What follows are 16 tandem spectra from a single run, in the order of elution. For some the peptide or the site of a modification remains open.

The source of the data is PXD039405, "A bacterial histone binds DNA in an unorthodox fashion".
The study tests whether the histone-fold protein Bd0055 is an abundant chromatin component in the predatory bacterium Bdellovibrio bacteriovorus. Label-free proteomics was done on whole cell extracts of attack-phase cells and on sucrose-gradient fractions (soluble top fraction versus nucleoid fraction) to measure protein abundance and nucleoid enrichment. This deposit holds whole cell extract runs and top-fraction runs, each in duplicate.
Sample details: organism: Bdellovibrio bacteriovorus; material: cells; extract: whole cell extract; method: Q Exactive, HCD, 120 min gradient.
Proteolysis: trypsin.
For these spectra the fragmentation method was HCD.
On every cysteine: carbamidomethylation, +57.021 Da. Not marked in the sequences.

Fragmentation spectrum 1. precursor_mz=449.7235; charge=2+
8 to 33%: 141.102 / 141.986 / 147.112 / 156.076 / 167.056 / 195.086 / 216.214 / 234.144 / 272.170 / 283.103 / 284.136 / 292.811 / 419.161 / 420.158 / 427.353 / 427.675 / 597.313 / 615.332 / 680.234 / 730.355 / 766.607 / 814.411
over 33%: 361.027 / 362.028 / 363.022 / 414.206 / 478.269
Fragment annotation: 147.112 y1, 234.144 y2, 478.269 y4, 615.332 y5, 730.355 y6, 414.206 y7(2+), 597.313 y5-18, 141.102 a2
Putative peptide: APDHPFSK, probable

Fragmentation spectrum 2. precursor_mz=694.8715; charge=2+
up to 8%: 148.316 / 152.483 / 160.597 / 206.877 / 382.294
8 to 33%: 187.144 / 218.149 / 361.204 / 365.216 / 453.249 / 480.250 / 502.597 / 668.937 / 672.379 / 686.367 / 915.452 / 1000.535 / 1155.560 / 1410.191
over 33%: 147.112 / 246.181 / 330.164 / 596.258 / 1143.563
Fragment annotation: 147.112 y1, 246.181 y2, 361.204 y3, 915.452 b9, 1143.563 b11, 453.249 b4-17
Putative peptide: RAELTTEGGLDVK, probable

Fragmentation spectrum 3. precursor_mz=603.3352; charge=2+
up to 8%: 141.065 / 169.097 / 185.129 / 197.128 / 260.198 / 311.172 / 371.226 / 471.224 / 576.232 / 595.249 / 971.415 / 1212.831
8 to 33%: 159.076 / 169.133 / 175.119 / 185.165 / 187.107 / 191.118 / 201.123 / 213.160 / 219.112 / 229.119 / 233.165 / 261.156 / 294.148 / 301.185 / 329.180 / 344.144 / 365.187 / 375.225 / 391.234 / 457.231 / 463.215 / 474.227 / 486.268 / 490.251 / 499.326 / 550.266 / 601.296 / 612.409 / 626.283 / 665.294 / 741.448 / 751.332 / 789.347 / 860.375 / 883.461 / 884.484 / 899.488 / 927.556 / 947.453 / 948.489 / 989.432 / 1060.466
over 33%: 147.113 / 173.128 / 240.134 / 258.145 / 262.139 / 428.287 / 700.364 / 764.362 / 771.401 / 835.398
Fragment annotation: none
Putative peptide: unidentified
Part of the spectrum fits: GTVIAVDANAM[Oxidation]K, 2+, precursor 603.32. Ions: 147.113 y1, 159.076 b2, 258.145 b3, 294.148 y2, 365.187 y3, 371.226 b4, 550.266 y5, 665.294 y6, 764.362 y7, 835.398 y8

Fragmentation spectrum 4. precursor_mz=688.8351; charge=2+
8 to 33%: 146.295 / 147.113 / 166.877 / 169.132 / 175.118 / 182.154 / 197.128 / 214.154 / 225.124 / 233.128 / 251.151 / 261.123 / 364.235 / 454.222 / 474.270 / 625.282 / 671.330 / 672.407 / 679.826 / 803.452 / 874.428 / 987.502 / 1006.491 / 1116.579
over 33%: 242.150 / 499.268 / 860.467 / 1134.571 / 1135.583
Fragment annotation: 175.118 y1, 474.270 y4, 672.407 y6, 803.452 y7, 860.467 y8, 499.268 y9(2+), 679.826 parent-18(2+)
Putative peptide: ESYHGMVVGIER, confident

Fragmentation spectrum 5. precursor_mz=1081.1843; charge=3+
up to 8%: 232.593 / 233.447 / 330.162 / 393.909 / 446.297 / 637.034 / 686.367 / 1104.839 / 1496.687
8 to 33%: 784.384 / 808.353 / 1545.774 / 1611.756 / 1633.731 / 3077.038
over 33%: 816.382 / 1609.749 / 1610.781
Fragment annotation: none
Putative peptide: none found

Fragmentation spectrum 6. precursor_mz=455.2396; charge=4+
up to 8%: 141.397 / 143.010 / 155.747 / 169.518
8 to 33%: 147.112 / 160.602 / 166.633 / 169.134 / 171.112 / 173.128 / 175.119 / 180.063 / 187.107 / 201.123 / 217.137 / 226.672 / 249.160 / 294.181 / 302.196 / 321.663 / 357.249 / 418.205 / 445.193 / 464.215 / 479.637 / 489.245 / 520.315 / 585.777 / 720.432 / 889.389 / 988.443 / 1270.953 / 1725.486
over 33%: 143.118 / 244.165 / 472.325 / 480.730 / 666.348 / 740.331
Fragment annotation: none
Putative peptide: unassigned

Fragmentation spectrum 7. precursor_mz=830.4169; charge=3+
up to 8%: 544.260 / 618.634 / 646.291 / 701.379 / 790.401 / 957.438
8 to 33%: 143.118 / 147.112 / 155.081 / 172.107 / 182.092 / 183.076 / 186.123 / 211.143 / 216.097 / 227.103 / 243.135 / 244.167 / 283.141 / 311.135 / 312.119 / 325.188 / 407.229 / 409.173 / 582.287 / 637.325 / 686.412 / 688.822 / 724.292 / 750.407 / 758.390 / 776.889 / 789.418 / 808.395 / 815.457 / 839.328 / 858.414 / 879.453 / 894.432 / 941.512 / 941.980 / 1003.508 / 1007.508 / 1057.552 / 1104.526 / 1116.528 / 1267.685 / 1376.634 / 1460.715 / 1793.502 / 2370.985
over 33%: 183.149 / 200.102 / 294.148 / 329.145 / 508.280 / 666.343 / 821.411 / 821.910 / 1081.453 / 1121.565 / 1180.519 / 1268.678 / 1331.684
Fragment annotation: none
Putative peptide: no peptide assigned

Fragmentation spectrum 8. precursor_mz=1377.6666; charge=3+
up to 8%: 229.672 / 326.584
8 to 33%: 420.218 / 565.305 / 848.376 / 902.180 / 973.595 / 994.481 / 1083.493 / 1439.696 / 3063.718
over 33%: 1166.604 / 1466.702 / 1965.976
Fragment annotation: none
Putative peptide: no reliable match

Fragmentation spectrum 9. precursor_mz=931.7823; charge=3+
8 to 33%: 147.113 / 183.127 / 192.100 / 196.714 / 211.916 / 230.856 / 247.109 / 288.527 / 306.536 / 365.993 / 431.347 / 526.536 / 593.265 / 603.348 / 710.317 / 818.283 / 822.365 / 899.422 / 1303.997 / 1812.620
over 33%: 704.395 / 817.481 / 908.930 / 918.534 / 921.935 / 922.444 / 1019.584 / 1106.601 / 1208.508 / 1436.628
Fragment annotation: none
Putative peptide: no reliable match

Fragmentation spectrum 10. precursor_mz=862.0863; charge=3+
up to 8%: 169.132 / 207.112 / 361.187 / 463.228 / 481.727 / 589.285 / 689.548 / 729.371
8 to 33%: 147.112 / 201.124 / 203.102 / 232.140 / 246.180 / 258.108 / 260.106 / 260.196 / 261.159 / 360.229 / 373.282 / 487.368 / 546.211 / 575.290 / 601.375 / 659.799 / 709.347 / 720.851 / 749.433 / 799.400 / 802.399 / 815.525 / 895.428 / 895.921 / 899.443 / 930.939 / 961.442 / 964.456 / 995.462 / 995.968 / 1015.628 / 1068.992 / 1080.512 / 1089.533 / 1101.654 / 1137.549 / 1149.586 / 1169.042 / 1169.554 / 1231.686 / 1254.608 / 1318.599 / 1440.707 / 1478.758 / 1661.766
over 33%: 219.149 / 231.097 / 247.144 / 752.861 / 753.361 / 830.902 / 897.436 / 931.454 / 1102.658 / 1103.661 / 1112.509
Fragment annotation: none
Putative peptide: no reliable match

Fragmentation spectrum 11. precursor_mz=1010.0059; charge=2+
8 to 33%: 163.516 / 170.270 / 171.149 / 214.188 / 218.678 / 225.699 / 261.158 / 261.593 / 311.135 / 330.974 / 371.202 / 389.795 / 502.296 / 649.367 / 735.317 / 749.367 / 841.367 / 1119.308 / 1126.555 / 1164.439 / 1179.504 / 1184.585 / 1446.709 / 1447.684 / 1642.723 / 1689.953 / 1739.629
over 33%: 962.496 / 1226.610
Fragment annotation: none
Putative peptide: unidentified

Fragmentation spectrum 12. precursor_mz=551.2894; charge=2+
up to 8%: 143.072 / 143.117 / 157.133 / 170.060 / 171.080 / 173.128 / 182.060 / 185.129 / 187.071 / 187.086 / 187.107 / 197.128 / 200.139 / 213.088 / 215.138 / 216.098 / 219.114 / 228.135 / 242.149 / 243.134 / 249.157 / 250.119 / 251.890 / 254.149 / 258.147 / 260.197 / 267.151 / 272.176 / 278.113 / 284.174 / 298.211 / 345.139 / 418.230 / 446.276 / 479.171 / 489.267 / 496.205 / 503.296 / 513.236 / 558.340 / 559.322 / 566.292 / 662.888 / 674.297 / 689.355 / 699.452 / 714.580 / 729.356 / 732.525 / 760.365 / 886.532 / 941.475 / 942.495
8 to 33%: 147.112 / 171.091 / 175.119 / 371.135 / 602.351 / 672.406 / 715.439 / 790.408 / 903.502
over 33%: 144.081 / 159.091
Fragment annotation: none
Putative peptide: none found

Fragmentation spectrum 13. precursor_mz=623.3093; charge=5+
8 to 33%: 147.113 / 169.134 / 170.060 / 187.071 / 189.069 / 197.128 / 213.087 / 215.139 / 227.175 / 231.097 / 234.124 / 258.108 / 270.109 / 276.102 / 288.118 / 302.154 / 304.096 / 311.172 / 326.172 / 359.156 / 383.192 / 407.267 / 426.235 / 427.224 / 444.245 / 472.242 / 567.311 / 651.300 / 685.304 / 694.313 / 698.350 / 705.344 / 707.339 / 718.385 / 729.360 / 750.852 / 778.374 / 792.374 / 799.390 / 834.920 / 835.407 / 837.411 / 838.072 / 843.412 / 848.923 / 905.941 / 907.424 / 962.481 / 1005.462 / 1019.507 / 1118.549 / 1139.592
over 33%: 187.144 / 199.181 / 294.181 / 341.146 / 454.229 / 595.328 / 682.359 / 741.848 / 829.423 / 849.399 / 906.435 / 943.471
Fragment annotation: 147.113 y1, 294.181 y2, 407.267 y3, 595.328 y5, 682.359 y6, 829.423 y7, 943.471 y8, 472.242 y8(2+), 1139.592 y10, 906.435 b18-18(2+), 276.102 SGM internal, 302.154 GML internal, 311.172 PVN internal
Putative peptide: AGDTILGM[Oxidation]DLSHGGHLTHGSPVNFSGMLFK, probable

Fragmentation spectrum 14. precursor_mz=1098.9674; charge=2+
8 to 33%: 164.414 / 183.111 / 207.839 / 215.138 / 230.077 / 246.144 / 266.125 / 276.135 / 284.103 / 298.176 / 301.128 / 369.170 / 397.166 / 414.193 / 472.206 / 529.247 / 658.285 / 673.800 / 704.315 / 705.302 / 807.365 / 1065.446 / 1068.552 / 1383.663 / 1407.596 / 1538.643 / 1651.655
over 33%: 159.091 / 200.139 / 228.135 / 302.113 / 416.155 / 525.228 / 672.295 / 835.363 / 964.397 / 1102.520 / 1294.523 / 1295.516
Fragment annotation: none
Putative peptide: not identified

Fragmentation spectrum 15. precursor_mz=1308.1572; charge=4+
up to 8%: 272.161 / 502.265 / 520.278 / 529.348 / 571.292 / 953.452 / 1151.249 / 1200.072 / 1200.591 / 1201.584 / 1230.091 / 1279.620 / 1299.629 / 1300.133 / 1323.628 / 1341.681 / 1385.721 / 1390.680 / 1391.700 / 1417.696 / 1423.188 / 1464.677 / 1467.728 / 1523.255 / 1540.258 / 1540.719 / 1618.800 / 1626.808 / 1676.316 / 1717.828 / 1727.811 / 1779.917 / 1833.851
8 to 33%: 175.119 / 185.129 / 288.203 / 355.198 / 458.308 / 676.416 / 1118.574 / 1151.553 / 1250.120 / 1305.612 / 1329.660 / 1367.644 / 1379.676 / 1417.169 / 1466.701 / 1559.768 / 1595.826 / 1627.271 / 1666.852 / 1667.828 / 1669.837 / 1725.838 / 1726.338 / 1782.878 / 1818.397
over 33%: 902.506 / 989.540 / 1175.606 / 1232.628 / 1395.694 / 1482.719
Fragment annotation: none
Putative peptide: no reliable match

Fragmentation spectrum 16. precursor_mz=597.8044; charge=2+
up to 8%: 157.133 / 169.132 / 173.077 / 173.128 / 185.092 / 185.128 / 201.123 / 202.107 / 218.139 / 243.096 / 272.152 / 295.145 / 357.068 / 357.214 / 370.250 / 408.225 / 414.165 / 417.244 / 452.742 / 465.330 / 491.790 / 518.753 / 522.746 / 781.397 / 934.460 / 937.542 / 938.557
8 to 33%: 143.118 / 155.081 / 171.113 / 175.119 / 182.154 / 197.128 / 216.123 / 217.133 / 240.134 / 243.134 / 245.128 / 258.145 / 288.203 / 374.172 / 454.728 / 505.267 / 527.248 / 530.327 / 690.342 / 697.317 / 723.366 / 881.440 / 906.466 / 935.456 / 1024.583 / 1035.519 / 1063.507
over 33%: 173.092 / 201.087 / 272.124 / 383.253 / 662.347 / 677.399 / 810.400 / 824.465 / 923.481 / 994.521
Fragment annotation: none
Putative peptide: unknown
Part of the spectrum fits: GLSLFFLELR, 2+, precursor 597.85. Ions: 171.113 b2, 175.119 y1, 258.145 b3, 288.203 y2, 417.244 y3, 530.327 y4, 677.399 y5, 824.465 y6, 1024.583 y8